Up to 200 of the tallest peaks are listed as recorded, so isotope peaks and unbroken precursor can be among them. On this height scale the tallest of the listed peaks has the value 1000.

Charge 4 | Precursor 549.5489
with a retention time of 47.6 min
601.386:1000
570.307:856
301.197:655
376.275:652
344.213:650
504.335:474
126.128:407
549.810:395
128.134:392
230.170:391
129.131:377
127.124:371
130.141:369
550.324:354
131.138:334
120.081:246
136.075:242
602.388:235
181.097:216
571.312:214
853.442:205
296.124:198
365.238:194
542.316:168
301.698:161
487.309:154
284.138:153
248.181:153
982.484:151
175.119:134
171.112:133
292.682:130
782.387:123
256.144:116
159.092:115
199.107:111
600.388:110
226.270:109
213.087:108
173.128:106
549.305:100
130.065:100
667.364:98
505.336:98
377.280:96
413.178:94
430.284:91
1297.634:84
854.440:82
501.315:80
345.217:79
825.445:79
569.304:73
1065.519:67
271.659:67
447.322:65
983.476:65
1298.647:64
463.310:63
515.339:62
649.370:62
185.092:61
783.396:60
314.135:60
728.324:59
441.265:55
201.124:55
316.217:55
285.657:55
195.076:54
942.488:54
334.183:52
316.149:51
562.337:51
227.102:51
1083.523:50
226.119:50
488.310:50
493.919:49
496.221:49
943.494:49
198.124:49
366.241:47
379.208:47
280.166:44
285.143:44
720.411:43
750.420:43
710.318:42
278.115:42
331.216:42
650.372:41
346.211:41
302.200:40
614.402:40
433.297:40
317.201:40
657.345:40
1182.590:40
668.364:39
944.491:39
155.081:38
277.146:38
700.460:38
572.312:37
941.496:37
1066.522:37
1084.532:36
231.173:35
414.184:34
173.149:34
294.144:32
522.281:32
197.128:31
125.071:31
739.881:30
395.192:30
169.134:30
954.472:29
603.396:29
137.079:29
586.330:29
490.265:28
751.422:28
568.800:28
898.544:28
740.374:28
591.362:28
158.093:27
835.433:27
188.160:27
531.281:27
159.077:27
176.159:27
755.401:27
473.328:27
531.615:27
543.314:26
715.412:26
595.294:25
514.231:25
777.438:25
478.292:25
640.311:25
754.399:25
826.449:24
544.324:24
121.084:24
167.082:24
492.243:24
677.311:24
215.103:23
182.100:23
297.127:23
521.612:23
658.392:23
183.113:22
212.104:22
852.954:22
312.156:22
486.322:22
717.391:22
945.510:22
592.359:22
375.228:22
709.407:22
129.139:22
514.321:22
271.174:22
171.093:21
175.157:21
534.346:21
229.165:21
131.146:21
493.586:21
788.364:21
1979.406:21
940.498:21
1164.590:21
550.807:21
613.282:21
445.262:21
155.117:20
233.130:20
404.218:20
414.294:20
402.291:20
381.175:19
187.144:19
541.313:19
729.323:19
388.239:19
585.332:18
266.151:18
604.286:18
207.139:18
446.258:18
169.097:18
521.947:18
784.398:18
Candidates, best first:
  (+229.16)-NPEPWETVDPTVPQK(+229.16) [almost certain]
Chemical formula: C94[13C]8H157N21[15N]2O30
Calculated mass: 2194.1676 Da
Matched intensity: 67%
Bonds covered: 13 of 14
From protein: Normal mucosa of esophagus-specific gene 1 protein (NMES1, Q9C002)
Taxon: Homo sapiens
Order taken from the database: P10-T11
Fragment ions: 126.128 tag reporter; 127.124 tag reporter; 128.134 tag reporter; 129.131 tag reporter; 129.139 tag reporter; 130.141 tag reporter; 131.138 tag reporter; 131.146 tag reporter; 159.092 imm. W; 169.134 int VP-CO; 171.112 int PT-CO; 173.128 int TV-CO; 181.097 int PT-H2O; 182.100 int PT-H2O+i; 183.113 int TV-H2O; 185.092 int DP-CO; 197.128 int VP; 198.124 int PQ-CO; 199.107 int PT; 201.124 int TV; 213.087 int DP; 215.103 int VD; 226.119 int PQ; 227.102 int PE; 230.170 tag ion; 231.173 tag ion+i; 256.144 int PW-CO; 284.138 int PW; 285.143 int PW+i; 292.682 y3-NH3(2+); 296.124 int DPT-H2O; 297.127 int DPT-H2O+i; 301.197 y3(2+); 301.698 y3(2+)+i; 302.200 y3(2+)+2i; 312.156 int VDP; 314.135 int DPT; 316.149 int TVD; 316.217 a1; 344.213 b1; 345.217 b1+i; 376.275 y1; 377.280 y1+i; 413.178 int EPW; 414.184 int EPW+i; 441.265 b2; 486.322 y2-H2O; 487.309 y2-NH3; 488.310 y2-NH3+i; 504.335 y2; 505.336 y2+i; 514.231 int PWET; 542.316 a3; 543.314 a3+i; 570.307 b3; 571.312 b3+i; 572.312 b3+2i; 601.386 y3; 602.388 y3+i; 603.396 y3+2i; 667.364 b4; 668.364 b4+i; 700.460 y4; 728.324 int PWETVD; 729.323 int PWETVD+i; 825.445 a5; 826.449 a5+i; 835.433 b5-H2O; 853.442 b5; 854.440 b5+i; 898.544 y6; 982.484 b6; 1065.519 b7-H2O; 1066.522 b7-H2O+i; 1083.523 b7; 1084.532 b7+i; 1164.590 b8-H2O; 1182.590 b8; 1297.634 b9; 1298.647 b9+i

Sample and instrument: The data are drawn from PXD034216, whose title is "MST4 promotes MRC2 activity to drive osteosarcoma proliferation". Sample: Homo sapiens. Recorded for this sample: strain: SaOS-2; material: osteosarcoma cells; tmt mix: MST4 overexpression and empty vector control, three replicates each. enzyme=trypsin. The measurements used Orbitrap Fusion as the mass spectrometer and HCD for fragmentation.